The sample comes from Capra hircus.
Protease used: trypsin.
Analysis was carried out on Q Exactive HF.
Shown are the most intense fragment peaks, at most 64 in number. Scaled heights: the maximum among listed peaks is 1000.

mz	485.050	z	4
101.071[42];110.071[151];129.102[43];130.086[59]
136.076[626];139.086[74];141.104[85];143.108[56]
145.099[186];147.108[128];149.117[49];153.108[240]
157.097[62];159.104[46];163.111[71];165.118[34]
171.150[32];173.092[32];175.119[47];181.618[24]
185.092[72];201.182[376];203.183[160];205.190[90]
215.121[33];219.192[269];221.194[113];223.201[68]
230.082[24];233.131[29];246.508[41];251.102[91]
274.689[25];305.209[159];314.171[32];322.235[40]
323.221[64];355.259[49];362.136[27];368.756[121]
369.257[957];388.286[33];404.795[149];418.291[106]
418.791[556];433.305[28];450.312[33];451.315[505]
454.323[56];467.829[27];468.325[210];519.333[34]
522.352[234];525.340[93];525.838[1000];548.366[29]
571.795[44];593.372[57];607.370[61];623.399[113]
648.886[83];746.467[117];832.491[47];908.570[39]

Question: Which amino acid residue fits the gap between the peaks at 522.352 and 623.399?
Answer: With a residue mass of 101.048, threonine (T) matches the gap of 101.047.

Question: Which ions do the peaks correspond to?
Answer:
* 136.076 = immonium Y
* 173.092 = internal TA
* 305.209 = whole tag
* 314.171 = internal VVD
* 369.257 = b1^2
* 418.791 = b2^2
* 433.305 = y1-18
* 451.315 = y1
* 468.325 = b3^2
* 522.352 = y2
* 525.838 = b4^2
* 607.370 = b5^2
* 623.399 = y3
* 648.886 = b6-18^2

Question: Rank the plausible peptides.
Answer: {"(itraq8)-K(itraq8)VVDYTTAK(itraq8)": "very high, 99%"}

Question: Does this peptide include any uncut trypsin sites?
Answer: Count: 1. Location: after K1.